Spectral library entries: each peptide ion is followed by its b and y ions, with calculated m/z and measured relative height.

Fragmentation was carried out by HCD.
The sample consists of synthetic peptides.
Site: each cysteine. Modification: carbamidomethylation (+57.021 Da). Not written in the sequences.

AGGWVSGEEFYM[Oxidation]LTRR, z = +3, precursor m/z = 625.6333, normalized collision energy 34
129.066 = 136 b2
175.119 = 257 y1
186.087 = 94 b3
331.220 = 10 y2
372.167 = 235 b4
428.229 = 18 y6^2
432.268 = 18 y3
471.235 = 71 b5
501.763 = 52 y7^2
545.352 = 17 y4
558.267 = 27 b6
566.284 = 68 y8^2
630.806 = 24 y9^2
659.316 = 239 y10^2
692.387 = 10 y5
702.832 = 1000 y11^2
752.367 = 807 y12^2
845.406 = 54 y13^2
873.917 = 77 y14^2
902.428 = 81 y15^2

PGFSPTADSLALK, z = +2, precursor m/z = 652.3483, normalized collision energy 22
147.113 = 83 y1
155.081 = 194 b2
260.197 = 50 y2
302.150 = 295 b3
331.234 = 46 y3
389.182 = 538 b4
458.261 = 135 y9^2
486.235 = 38 b5
501.777 = 51 y10^2
531.350 = 122 y5
575.311 = 50 y11^2
587.282 = 12 b6
603.822 = 9 y12^2
646.377 = 62 y6
658.320 = 29 b7
717.414 = 30 y7
773.346 = 112 b8
818.462 = 70 y8
915.515 = 1000 y9
973.463 = 13 b10
1002.547 = 437 y10
1044.500 = 91 b11
1149.615 = 166 y11
1157.584 = 116 b12
1206.636 = 192 y12

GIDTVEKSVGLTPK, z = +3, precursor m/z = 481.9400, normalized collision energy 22
147.113 = 10 y1
171.113 = 138 b2
244.166 = 77 y2
286.140 = 33 b3
307.697 = 8 y6^2
345.213 = 18 y3
351.213 = 3 y7^2
387.187 = 13 b4
415.261 = 12 y8^2
415.716 = 6 b8^2
458.297 = 3 y4
465.251 = 3 b9^2
479.782 = 41 y9^2
486.256 = 5 b5
515.319 = 135 y5
529.316 = 68 y10^2
579.840 = 140 y11^2
637.354 = 1000 y12^2
649.354 = 21 b13^2
701.419 = 24 y7
743.393 = 5 b7
829.514 = 8 y8
830.425 = 22 b8
929.494 = 4 b9
958.557 = 10 y9
986.515 = 2 b10

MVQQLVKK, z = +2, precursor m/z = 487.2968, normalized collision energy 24
147.113 = 572 y1
231.116 = 484 b2
275.208 = 274 y2
359.175 = 110 b3
372.242 = 361 y6^2
374.276 = 79 y3
421.777 = 248 y7^2
600.317 = 164 b5
615.419 = 243 y5
699.386 = 152 b6
743.477 = 1000 y6
827.481 = 72 b7
842.546 = 215 y7